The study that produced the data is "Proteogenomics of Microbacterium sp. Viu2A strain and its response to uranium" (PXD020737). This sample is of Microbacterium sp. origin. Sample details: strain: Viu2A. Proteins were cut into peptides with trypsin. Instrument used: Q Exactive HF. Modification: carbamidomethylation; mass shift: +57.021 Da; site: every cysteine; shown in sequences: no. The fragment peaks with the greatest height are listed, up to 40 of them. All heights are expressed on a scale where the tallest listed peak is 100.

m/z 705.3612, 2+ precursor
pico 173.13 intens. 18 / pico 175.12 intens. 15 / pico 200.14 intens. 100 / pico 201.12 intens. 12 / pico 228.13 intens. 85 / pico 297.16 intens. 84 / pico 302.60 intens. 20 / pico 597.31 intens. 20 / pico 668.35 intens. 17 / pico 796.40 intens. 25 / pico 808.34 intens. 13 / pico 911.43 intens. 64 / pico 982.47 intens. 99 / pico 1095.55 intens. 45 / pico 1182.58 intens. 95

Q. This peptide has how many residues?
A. A total of 13 residues.

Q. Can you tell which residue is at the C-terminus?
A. R = arginine.

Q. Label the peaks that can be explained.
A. 175.12: y1; 597.31: y5; 668.35: y6; 796.40: y7; 911.43: y8; 982.47: y9; 1095.55: y10; 1182.58: y11; 228.13: b2; 297.16: b3-H2O; 200.14: a2; 173.13: int LS-CO; 201.12: int LS

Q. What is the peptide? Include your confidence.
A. NLSIADQAAHVDR
Estimated confidence: 99%